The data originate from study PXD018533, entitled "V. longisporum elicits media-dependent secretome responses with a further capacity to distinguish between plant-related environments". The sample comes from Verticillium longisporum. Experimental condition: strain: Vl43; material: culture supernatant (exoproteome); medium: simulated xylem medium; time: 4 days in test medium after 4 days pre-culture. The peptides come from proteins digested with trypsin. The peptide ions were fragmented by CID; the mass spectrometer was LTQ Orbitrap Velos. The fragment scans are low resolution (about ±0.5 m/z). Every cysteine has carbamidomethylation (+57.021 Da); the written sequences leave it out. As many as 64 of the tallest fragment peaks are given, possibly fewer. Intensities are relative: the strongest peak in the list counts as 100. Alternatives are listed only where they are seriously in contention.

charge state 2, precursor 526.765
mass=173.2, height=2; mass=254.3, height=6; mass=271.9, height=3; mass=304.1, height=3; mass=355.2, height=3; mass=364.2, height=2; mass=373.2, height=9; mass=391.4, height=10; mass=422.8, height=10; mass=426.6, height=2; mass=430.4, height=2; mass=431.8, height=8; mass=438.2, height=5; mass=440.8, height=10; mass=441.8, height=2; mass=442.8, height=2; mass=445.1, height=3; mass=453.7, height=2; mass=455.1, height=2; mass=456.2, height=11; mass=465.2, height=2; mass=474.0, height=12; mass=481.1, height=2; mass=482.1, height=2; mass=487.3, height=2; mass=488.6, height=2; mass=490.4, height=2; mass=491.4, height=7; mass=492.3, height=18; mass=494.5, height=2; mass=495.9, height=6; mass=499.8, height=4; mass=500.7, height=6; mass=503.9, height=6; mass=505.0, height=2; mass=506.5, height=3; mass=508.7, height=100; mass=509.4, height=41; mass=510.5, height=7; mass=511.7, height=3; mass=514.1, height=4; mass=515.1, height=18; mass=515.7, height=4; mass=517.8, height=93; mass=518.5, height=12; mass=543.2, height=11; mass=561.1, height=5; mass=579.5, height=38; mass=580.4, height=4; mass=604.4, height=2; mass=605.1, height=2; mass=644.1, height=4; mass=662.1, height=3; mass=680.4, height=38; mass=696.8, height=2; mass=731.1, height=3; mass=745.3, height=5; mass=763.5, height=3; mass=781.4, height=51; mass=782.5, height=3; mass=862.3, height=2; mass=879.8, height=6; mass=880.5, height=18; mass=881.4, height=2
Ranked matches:
#1 ATVTTSTSER (prob. 0.99)
Mods: none
Chemical formula: C41H73N13O19
Matched intensity: 51%
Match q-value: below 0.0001
Neutral mass: 1051.515 Da
Order not fixed by the main ion series: A1-T2, T7-S8, E9-R10
Peak labels: y2 at 304.1 | y4 at 492.3 | y5 at 579.5 | y6 at 680.4 | y7 at 781.4 | y8 at 880.5 | y8^2+ at 440.8 | b2 at 173.2 | b4 at 373.2 | y7-18 at 763.5 | y8-18^2+ at 431.8 | b3-18 at 254.3 | b4-18 at 355.2 | b5-18 at 456.2 | b6-18 at 543.2 | y3 or y7^2+ at 391.4 | prec-18^2+ at 517.8 | y5 M+1 at 580.4 | y7 M+1 at 782.5 | y8 M+1 at 881.4